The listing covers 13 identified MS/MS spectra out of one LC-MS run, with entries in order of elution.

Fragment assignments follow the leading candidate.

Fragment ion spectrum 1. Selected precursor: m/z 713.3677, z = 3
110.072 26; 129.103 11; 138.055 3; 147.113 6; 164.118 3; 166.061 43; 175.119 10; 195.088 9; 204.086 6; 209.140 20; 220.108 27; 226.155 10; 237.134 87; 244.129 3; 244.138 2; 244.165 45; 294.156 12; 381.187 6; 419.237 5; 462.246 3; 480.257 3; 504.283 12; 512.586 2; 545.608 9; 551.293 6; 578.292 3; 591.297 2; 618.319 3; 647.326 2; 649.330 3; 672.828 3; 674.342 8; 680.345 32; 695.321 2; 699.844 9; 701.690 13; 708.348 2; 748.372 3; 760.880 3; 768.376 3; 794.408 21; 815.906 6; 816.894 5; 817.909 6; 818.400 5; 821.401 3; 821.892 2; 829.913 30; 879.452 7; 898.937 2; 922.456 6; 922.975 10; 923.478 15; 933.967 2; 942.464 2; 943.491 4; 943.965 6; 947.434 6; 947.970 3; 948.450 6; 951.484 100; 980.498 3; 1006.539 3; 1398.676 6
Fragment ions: 147.11 is y1; 244.17 is y2; 504.28 is y4; 618.32 is y5; 980.50 is y8; 794.41 is y13(2+); 829.91 is y14(2+); 879.45 is y15(2+); 922.98 is y16(2+); 951.48 is y17(2+); 680.35 is y18(3+); 237.13 is b2; 294.16 is b3; 381.19 is b4; 480.26 is b5; 551.29 is b6; 760.88 is b14(2+); 817.91 is b15(2+); 947.97 is b17(2+); 129.10 is y1-H2O; 226.16 is y2-H2O; 244.13 is y4-NH3(2+); 821.40 is y14-NH3(2+); 462.25 is b5-H2O; 209.14 is a2; 195.09 is HG internal; 110.07 is H immonium; 923.48 is y16(2+) M+1
Peptide matches: {"VHGSVAPPREQPHQNPYPK": "confident"}
Explained intensity: 69%

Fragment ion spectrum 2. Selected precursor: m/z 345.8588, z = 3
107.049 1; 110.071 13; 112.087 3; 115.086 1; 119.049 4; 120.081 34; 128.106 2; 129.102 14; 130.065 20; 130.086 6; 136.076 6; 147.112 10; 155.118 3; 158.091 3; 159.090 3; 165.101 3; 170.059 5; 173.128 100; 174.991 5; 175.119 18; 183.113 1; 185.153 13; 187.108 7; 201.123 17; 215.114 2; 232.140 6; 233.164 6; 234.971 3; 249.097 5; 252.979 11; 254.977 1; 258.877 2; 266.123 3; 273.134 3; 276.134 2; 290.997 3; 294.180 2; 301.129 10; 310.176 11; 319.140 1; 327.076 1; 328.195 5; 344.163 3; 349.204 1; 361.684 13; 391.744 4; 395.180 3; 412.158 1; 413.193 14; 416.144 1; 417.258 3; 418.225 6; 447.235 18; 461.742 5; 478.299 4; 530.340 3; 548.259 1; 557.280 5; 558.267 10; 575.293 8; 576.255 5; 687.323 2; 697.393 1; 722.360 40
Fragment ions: 147.11 is y1; 310.18 is y2; 447.24 is y3; 575.29 is y4; 722.36 is y5; 361.68 is y5(2+); 418.23 is y6(2+); 461.74 is y7(2+); 201.12 is b2; 129.10 is y1-H2O; 130.09 is y1-NH3; 557.28 is y4-H2O; 558.27 is y4-NH3; 183.11 is b2-H2O; 173.13 is a2; 266.12 is QH internal; 273.13 is HY-CO internal; 276.13 is FQ internal; 301.13 is HY internal; 413.19 is FQH internal; 576.26 is FQHY internal; 110.07 is H immonium; 120.08 is F immonium; 136.08 is Y immonium
Peptide matches: {"ISLFQHYK": "confident"}
Explained intensity: 68%

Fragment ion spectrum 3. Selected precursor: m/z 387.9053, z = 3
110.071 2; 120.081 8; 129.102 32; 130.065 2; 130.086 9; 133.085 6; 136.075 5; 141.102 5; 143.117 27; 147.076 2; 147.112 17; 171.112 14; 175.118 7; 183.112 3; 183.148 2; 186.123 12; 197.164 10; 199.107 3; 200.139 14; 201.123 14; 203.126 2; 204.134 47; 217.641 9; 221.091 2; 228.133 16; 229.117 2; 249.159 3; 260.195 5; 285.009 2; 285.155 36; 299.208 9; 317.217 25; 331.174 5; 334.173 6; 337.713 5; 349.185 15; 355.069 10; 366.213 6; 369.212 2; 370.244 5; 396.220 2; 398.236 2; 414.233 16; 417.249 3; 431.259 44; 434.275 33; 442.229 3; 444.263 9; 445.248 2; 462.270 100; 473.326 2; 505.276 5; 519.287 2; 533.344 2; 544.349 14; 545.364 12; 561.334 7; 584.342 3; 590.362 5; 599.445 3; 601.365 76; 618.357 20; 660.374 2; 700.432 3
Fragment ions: 147.11 is y1; 204.13 is y2; 317.22 is y3; 431.26 is y4; 544.35 is y5; 601.37 is y6; 700.43 is y7; 186.12 is b2; 349.19 is b3; 462.27 is b4; 561.33 is b5; 618.36 is b6; 129.10 is y1-H2O; 130.09 is y1-NH3; 299.21 is y3-H2O; 414.23 is y4-NH3; 584.34 is y6-NH3; 331.17 is b3-H2O; 444.26 is b4-H2O; 445.25 is b4-NH3; 434.28 is a4; 533.34 is a5; 590.36 is a6; 143.12 is GI-CO internal; 171.11 is GI internal; 200.14 is IN-CO internal; 221.09 is GY internal; 228.13 is IN internal; 285.16 is GIN internal; 334.17 is GYI internal; 398.24 is GINL internal; 136.08 is Y immonium
Peptide matches: {"KGYIVGINLGK": "confident"}
Explained intensity: 81%

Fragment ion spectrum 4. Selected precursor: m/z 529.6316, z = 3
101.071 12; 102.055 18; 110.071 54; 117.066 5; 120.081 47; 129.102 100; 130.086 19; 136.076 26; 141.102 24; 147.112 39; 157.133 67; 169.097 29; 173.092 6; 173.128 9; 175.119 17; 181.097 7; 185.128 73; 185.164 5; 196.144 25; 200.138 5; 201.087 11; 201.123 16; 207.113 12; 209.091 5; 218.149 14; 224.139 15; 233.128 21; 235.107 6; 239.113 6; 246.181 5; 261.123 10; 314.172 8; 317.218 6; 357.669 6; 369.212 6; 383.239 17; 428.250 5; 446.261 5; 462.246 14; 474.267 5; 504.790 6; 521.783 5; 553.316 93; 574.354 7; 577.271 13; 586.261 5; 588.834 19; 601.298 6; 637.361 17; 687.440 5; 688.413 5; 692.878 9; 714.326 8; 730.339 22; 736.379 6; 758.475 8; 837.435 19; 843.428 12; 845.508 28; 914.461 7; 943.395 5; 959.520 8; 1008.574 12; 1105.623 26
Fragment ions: 147.11 is y1; 246.18 is y2; 317.22 is y3; 446.26 is y4; 574.35 is y5; 687.44 is y6; 758.48 is y7; 845.51 is y8; 1008.57 is y9; 504.79 is y9(2+); 1105.62 is y10; 553.32 is y10(2+); 588.83 is y11(2+); 637.36 is y12(2+); 185.13 is b2; 314.17 is b3; 129.10 is y1-H2O; 130.09 is y1-NH3; 428.25 is y4-H2O; 692.88 is y13-H2O(2+); 157.13 is a2; 141.10 is PA-CO internal; 169.10 is PA internal; 173.09 is AQ[Deamidated]-CO internal; 201.09 is AQ[Deamidated] internal; 233.13 is PY-CO internal; 261.12 is PY internal; 102.06 is E immonium; 136.08 is Y immonium
Peptide matches: {"LAQ[Deamidated]PAPYSAIKEAVK": "confident"}
Explained intensity: 62%

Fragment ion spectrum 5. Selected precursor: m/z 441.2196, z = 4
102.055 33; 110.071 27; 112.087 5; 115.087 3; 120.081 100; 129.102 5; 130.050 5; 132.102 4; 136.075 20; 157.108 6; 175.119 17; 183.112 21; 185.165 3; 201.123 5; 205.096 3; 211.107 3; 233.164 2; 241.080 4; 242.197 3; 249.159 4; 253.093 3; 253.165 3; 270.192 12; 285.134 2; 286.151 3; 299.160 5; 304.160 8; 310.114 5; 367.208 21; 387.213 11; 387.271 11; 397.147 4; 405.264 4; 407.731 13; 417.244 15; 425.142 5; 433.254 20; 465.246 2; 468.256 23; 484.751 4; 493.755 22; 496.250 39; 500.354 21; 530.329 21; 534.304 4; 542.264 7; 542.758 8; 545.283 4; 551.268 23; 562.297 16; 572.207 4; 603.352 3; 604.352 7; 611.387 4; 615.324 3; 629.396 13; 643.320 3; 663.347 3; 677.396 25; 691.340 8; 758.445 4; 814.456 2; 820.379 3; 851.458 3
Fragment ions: 175.12 is y1; 304.16 is y2; 417.24 is y3; 530.33 is y4; 677.40 is y5; 814.46 is y6; 407.73 is y6(2+); 465.25 is y7(2+); 493.76 is y8(2+); 551.27 is y9(2+); 157.11 is y1-H2O; 286.15 is y2-H2O; 484.75 is y8-H2O(2+); 542.26 is y9-H2O(2+); 542.76 is y9-NH3(2+); 211.11 is b2-H2O; 367.21 is b3-H2O; 496.25 is b4-H2O; 643.32 is b5-H2O; 102.06 is a1; 201.12 is a2; 253.09 is DH internal; 285.13 is HF internal; 310.11 is GDH internal; 425.14 is N[Deamidated]GDH internal; 110.07 is H immonium; 112.09 is R-NH3 immonium; 120.08 is F immonium
Peptide matches: {"EVREFN[Deamidated]GDHFLLER": "confident"}
Explained intensity: 62%

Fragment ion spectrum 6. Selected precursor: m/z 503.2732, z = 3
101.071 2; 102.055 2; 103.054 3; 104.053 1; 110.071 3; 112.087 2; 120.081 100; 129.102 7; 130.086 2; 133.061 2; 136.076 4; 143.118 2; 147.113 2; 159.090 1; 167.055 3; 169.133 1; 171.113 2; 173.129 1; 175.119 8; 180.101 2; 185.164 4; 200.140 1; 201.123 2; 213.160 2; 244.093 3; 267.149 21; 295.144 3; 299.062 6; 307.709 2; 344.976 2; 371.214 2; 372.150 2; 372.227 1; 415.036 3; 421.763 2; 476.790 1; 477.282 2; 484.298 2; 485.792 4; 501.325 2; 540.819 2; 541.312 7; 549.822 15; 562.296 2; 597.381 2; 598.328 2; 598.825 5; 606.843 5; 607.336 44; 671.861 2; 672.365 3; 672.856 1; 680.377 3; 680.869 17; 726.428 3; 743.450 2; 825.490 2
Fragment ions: 175.12 is y1; 501.33 is y4; 307.71 is y5(2+); 743.45 is y6; 372.23 is y6(2+); 421.76 is y7(2+); 485.79 is y8(2+); 549.82 is y9(2+); 607.34 is y10(2+); 680.87 is y11(2+); 295.14 is b2; 371.21 is y3-NH3; 484.30 is y4-NH3; 597.38 is y5-NH3; 726.43 is y6-NH3; 825.49 is y7-NH3; 476.79 is y8-H2O(2+); 477.28 is y8-NH3(2+); 540.82 is y9-H2O(2+); 541.31 is y9-NH3(2+); 598.33 is y10-H2O(2+); 598.83 is y10-NH3(2+); 671.86 is y11-H2O(2+); 267.15 is a2; 143.12 is LG-CO internal; 171.11 is LG internal; 244.09 is N[Deamidated]Q internal; 372.15 is N[Deamidated]QQ internal; 101.07 is Q immonium; 102.06 is E immonium; 112.09 is R-NH3 immonium; 120.08 is F immonium
Peptide matches: {"FFN[Deamidated]QQVEILGRR": "confident"}
Explained intensity: 80%

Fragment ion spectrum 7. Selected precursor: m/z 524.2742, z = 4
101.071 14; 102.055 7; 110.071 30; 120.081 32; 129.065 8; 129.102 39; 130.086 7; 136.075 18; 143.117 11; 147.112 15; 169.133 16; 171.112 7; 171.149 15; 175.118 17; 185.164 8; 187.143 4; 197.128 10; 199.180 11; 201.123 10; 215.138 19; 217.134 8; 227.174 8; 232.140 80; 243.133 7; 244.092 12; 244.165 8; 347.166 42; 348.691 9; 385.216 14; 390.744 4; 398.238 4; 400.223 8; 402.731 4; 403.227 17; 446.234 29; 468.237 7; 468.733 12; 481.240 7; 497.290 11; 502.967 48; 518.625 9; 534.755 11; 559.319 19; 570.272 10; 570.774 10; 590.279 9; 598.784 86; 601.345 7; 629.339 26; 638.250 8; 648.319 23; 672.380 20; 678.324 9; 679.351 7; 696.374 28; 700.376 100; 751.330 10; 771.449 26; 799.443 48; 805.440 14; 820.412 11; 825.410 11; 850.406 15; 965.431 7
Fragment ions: 175.12 is y1; 232.14 is y2; 347.17 is y3; 446.23 is y4; 559.32 is y5; 696.37 is y6; 348.69 is y6(2+); 825.41 is y7; 534.76 is y9(2+); 570.27 is y10(2+); 598.78 is y11(2+); 648.32 is y12(2+); 385.22 is b3; 629.34 is b5; 700.38 is b6; 799.44 is b7; 400.22 is b7(2+); 679.35 is y6-NH3; 468.24 is y8-H2O(2+); 468.73 is y8-NH3(2+); 601.35 is a5; 672.38 is a6; 771.45 is a7; 129.07 is GA internal; 143.12 is AV-CO internal; 171.11 is AV internal; 244.09 is DQ internal; 101.07 is Q immonium; 102.06 is E immonium; 110.07 is H immonium; 120.08 is F immonium; 570.77 is y10(2+) M+1
Peptide matches: {"DRIPFAVVGADQEHLVN[Deamidated]GR": "confident"}
Explained intensity: 66%

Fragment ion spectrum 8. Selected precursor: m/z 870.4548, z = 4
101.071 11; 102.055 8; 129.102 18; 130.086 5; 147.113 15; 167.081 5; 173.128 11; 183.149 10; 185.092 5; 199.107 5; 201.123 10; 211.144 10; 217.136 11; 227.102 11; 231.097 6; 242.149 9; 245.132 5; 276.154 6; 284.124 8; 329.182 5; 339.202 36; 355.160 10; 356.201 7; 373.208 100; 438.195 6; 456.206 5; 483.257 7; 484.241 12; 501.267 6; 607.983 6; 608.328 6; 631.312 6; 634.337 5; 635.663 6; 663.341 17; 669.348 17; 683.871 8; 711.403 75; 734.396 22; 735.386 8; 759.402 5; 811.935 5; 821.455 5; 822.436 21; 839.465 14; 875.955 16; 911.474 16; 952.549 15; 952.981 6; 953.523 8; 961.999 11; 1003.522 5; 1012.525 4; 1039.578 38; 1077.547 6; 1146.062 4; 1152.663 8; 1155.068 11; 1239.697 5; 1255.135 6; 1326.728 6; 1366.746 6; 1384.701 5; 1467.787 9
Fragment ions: 147.11 is y1; 276.15 is y2; 373.21 is y3; 501.27 is y4; 711.40 is y6; 356.20 is y6(2+); 839.47 is y7; 952.55 is y8; 1039.58 is y9; 1152.66 is y10; 1239.70 is y11; 1326.73 is y12; 245.13 is b2; 631.31 is b5; 759.40 is b6; 634.34 is b11(2+); 1366.75 is b12; 683.87 is b12(2+); 1467.79 is b13; 734.40 is b13(2+); 875.96 is b16(2+); 911.47 is b17(2+); 607.98 is b17(3+); 962.00 is b18(2+); 1012.53 is b19(2+); 1384.70 is b26(2+); 129.10 is y1-H2O; 130.09 is y1-NH3; 483.26 is y4-H2O; 484.24 is y4-NH3; 821.46 is y7-H2O; 822.44 is y7-NH3; 952.98 is b18-H2O(2+); 1003.52 is b19-H2O(2+); 1155.07 is b22-H2O(2+); 1255.14 is b24-H2O(2+); 217.14 is a2; 167.08 is PS-H2O internal; 173.13 is VT-CO internal; 183.15 is PL-CO internal; 185.09 is PS internal; 199.11 is TP internal; 201.12 is VT internal; 211.14 is PL internal; 227.10 is PE internal; 231.10 is TE internal; 242.15 is LQ internal; 284.12 is PGE internal; 329.18 is SLQ internal; 339.20 is LQP internal; 355.16 is QPE internal; 456.21 is PGEAT internal; 101.07 is Q immonium; 102.06 is E immonium
Peptide matches: {"MIKEEKPSPNIVTPGEATTESSISLQPLQPEK": "confident"}
Explained intensity: 89%

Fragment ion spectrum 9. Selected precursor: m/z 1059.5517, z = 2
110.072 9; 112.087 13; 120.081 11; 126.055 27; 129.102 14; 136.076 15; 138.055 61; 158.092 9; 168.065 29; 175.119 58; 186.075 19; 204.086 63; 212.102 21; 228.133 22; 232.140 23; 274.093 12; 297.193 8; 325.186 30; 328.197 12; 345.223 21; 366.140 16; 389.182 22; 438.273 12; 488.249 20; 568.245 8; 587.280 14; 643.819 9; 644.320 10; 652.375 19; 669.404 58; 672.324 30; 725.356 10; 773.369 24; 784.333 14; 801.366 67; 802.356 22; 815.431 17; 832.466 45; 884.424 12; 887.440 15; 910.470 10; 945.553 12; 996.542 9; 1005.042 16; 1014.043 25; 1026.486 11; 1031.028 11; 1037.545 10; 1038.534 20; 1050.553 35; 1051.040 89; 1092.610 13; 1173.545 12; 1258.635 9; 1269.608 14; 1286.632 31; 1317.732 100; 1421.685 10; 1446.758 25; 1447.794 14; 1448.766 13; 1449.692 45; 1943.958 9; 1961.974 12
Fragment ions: 175.12 is y1; 232.14 is y2; 345.22 is y3; 669.40 is y6; 832.47 is y7; 945.55 is y8; 1092.61 is y9; 1317.73 is y11; 1446.76 is y12; 910.47 is y15(2+); 228.13 is b3; 672.32 is b7; 801.37 is b8; 1026.49 is b10; 1173.55 is b11; 587.28 is b11(2+); 1286.63 is b12; 643.82 is b12(2+); 1449.69 is b13; 725.36 is b13(2+); 887.44 is b16(2+); 1943.96 is b18; 158.09 is y1-NH3; 328.20 is y3-NH3; 652.38 is y6-NH3; 815.43 is y7-NH3; 784.33 is b8-NH3; 1269.61 is b12-NH3; 773.37 is a8; 1258.64 is a12; 1050.55 is precursor-H2O(2+); 1051.04 is precursor-NH3(2+); 212.10 is PN internal; 325.19 is PNI internal; 438.27 is PNII internal; 488.25 is IYPN internal; 112.09 is R-NH3 immonium; 120.08 is F immonium; 136.08 is Y immonium; 644.32 is b12(2+) M+1
Peptide matches: {"AGVAGC[Carbamidomethyl]REPQFIYPNIIGR": "confident"}
Explained intensity: 69%

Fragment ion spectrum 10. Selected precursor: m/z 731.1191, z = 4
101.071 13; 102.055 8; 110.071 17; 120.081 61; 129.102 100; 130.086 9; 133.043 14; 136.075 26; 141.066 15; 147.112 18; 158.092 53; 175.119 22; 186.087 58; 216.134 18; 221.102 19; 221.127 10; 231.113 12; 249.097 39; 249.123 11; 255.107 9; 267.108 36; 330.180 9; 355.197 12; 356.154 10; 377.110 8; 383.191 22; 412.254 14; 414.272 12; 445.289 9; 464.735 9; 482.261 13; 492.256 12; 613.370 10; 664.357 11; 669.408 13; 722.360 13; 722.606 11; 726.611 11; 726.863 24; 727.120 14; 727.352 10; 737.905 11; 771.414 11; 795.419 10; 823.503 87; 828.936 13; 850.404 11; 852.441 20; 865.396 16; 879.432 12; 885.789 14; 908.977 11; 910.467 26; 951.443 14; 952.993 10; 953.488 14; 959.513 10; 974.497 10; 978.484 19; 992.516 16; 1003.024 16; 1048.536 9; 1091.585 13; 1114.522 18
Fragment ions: 147.11 is y1; 414.27 is y4; 613.37 is y6; 823.50 is y8; 412.25 is y8(2+); 664.36 is y12(2+); 771.41 is y14(2+); 828.94 is y15(2+); 910.47 is y16(2+); 974.50 is y17(2+); 885.79 is y23(3+); 267.11 is b2; 129.10 is y1-H2O; 130.09 is y1-NH3; 249.10 is b2-H2O; 102.06 is a1; 726.61 is precursor-H2O(4+); 726.86 is precursor-NH3(4+); 101.07 is Q immonium; 110.07 is H immonium; 120.08 is F immonium; 133.04 is C(cam) immonium; 136.08 is Y immonium; 727.12 is precursor-NH3(4+) M+1
Peptide matches: {"EHGLDKFFQYDTLC[Carbamidomethyl]ESKPLAQGPLK": "fairly confident"}
Explained intensity: 50%

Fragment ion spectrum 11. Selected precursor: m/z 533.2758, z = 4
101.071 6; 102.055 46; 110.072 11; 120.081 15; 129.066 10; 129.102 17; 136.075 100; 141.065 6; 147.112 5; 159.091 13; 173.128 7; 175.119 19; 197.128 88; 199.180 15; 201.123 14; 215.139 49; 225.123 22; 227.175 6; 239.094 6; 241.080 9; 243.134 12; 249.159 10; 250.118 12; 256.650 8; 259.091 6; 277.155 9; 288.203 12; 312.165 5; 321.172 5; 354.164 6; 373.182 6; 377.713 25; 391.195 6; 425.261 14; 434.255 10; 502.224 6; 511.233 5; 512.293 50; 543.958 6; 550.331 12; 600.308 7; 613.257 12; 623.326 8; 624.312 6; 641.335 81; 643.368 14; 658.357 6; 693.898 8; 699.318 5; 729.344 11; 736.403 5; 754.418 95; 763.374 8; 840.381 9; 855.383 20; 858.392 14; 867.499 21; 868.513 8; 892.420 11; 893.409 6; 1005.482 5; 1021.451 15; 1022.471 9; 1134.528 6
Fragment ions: 175.12 is y1; 288.20 is y2; 425.26 is y3; 512.29 is y4; 256.65 is y4(2+); 641.34 is y5; 321.17 is y5(2+); 754.42 is y6; 377.71 is y6(2+); 867.50 is y7; 434.26 is y7(2+); 543.96 is y13(3+); 243.13 is b2; 623.33 is y5-H2O; 624.31 is y5-NH3; 312.17 is y5-H2O(2+); 736.40 is y6-H2O; 225.12 is b2-H2O; 354.16 is b3-H2O; 855.38 is b7-H2O; 102.06 is a1; 215.14 is a2; 199.18 is LL-CO internal; 227.18 is LL internal; 241.08 is EE-H2O internal; 249.16 is YL-CO internal; 259.09 is EE internal; 277.16 is YL internal; 373.18 is TRD internal; 391.20 is LNY internal; 502.22 is ETRD internal; 110.07 is H immonium; 136.08 is Y immonium
Peptide matches: {"ELEETRDLNYLLESHLR": "confident"}
Explained intensity: 66%

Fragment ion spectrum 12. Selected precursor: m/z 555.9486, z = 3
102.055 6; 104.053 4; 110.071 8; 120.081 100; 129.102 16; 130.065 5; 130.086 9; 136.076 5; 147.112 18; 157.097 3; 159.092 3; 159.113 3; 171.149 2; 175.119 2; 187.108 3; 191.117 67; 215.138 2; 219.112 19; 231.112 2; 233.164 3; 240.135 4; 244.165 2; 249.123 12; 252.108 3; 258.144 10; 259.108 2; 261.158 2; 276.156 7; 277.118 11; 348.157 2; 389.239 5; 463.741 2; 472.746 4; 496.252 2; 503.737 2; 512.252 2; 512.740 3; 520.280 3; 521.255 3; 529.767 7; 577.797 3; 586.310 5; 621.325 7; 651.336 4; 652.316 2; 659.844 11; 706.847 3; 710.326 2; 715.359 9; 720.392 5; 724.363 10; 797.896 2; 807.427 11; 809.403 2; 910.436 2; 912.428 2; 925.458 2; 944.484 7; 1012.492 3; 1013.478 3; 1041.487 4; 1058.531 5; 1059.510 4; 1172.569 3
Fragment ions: 147.11 is y1; 276.16 is y2; 389.24 is y3; 520.28 is y4; 621.33 is y5; 720.39 is y6; 807.43 is y7; 944.48 is y8; 472.75 is y8(2+); 1058.53 is y9; 529.77 is y9(2+); 586.31 is y10(2+); 659.84 is y11(2+); 724.36 is y12(2+); 797.90 is y13(2+); 219.11 is b2; 348.16 is b3; 129.10 is y1-H2O; 130.09 is y1-NH3; 258.14 is y2-H2O; 463.74 is y8-H2O(2+); 521.26 is y9-NH3(2+); 577.80 is y10-NH3(2+); 651.34 is y11-NH3(2+); 715.36 is y12-H2O(2+); 191.12 is a2; 159.11 is SV-CO internal; 187.11 is SV internal; 233.16 is FL-CO internal; 249.12 is FE-CO internal; 252.11 is NH internal; 259.11 is FE-H2O internal; 261.16 is FL internal; 277.12 is FE internal; 102.06 is E immonium; 104.05 is M immonium; 110.07 is H immonium; 120.08 is F immonium
Peptide matches: {"AFEFLNHSVTMLEK": "confident"}
Explained intensity: 85%

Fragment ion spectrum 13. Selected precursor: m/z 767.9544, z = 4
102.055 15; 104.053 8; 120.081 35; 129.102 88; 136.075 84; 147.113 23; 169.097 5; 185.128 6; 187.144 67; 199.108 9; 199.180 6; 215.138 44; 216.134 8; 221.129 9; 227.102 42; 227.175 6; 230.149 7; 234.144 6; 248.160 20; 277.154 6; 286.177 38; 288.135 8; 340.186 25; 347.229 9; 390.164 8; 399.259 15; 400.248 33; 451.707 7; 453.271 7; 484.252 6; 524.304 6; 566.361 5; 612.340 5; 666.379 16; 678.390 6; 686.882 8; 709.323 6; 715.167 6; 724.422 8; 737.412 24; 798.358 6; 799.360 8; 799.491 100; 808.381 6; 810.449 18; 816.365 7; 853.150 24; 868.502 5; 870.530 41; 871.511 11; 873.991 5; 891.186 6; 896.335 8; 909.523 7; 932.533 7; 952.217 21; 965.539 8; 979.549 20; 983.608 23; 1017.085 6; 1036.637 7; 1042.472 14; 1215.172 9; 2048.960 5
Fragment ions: 147.11 is y1; 248.16 is y2; 666.38 is y6; 737.41 is y7; 979.55 is y9; 724.42 is y13(2+); 873.99 is y16(2+); 909.52 is y17(2+); 1017.09 is y19(2+); 678.39 is y19(3+); 1215.17 is y23(2+); 810.45 is y23(3+); 853.15 is y24(3+); 952.22 is y27(3+); 215.14 is b2; 286.18 is b3; 399.26 is b4; 1036.64 is b10; 932.53 is b18(2+); 129.10 is y1-H2O; 230.15 is y2-H2O; 453.27 is b9-H2O(2+); 187.14 is a2; 102.06 is E immonium; 120.08 is F immonium
Peptide matches: {"TLALIKPDAISKAGEIIEIINKAGFTITK": "confident"}
Explained intensity: 48%

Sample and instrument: Sample from Homo sapiens. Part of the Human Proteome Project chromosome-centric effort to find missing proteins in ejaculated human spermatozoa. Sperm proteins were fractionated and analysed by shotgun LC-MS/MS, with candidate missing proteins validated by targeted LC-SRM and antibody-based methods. The sample: material: ejaculated spermatozoa. Peptides were produced with trypsin as the protease. Note that fragmentation was by HCD.